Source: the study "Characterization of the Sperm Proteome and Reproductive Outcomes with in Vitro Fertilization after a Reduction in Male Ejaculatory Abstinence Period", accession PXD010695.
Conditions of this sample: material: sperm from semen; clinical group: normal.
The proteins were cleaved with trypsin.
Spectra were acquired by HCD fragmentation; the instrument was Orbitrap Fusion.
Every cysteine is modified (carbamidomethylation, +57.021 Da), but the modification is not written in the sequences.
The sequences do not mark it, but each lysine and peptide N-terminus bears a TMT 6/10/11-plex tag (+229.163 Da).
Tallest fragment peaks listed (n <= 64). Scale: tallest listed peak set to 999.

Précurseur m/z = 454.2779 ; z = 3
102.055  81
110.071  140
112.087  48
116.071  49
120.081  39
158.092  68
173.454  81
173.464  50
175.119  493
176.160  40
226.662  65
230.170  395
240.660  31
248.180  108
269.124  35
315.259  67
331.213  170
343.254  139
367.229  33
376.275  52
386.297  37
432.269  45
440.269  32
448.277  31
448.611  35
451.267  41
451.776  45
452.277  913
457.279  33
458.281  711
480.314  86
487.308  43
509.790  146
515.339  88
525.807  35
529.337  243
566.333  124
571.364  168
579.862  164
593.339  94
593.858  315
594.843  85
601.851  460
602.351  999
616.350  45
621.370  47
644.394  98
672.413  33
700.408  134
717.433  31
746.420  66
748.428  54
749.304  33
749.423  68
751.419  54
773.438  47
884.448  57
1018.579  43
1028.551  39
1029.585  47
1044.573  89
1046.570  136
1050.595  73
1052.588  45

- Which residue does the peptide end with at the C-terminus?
  Arginine, written R.

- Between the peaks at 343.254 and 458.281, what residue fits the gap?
  Spacing 115.027 -> aspartate (D), residue mass 115.027.

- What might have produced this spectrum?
    IDLEKER (firm, 99%)

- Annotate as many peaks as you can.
  102.055 [imm E] | 112.087 [imm R-NH3] | 158.092 [y1-NH3] | 175.119 [y1] | 230.170 [intact tag] | 315.259 [a1] | 331.213 [y3++] | 343.254 [b1] | 440.269 [b2-H2O] | 448.277 [parent-H2O+++] | 448.611 [parent-H2O+++ iso1] | 452.277 [y5++] | 458.281 [b2] | 487.308 [int. EK] | 509.790 [y6++] | 529.337 [b5++] | 571.364 [b3] | 593.858 [b6++] | 616.350 [int. EKE] | 644.394 [y3-NH3] | 672.413 [a4] | 700.408 [b4] | 773.438 [y4-NH3] | 1018.579 [y6]

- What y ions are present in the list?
  y1, y3, y5 and y6.

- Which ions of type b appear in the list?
  b1, b2, b3, b4, b5 and b6.

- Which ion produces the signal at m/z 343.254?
  Assignment for m/z 343.254: b1, i.e. the first residue (I), charge 1+.